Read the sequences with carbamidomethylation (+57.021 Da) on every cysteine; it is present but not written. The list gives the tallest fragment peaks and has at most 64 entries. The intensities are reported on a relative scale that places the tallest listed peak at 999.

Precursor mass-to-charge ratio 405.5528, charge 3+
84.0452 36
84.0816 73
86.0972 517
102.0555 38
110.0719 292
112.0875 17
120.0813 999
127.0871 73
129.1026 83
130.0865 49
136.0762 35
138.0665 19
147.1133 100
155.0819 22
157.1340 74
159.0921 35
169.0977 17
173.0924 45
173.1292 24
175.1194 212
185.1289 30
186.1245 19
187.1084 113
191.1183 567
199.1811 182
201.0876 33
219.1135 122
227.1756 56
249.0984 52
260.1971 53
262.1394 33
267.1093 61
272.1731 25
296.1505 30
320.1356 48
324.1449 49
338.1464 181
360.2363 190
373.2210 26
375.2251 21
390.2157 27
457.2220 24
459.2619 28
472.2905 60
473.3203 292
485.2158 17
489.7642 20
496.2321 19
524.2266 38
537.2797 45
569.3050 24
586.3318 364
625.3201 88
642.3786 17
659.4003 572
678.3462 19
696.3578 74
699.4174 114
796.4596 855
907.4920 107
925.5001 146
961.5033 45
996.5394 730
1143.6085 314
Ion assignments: imm(E-H2O) 84.0452, imm(K-NH3) 84.0816, imm(L/I) 86.0972, imm(E) 102.0555, imm(H) 110.0719, imm(R-NH3) 112.0875, imm(F) 120.0813, imm(W) 159.0921, AE-CO internal 173.0924, y1 175.1194, GK internal 186.1245, a2 191.1183, AE internal 201.0876, b2 219.1135, EH-H2O internal 249.0984, EH internal 267.1093, HW-CO internal 296.1505, AEH-H2O internal 320.1356, HW internal 324.1449, AEH internal 338.1464, y3 360.2363, y6-NH3²⁺ 390.2157, y4 473.3203, FAEH internal 485.2158, y8-H2O²⁺ 489.7642, AEHW internal 524.2266, y5-NH3 642.3786, y5 659.4003, y6 796.4596, y7-H2O 907.4920, y7 925.5001, y8 996.5394, y9 1143.6085
Leading candidate: AFAEHWLGKR
Match confidence: 99%
Modifications: none
Calculated mass: 1213.6356 Da
Matched intensity: 78%
Organism: Enterobacter cloacae
Observed mass: 1213.637 Da
Order not fixed by the main ion series: G8-K9

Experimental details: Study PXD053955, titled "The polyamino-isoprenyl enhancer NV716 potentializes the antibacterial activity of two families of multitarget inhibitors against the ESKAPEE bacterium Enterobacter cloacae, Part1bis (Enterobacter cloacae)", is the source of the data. organism=Enterobacter cloacae. Protein cleavage by trypsin. Source instrument: Q Exactive Plus. Multiply charged fragments may be listed at their singly charged m/z, since the data were charge-deconvoluted.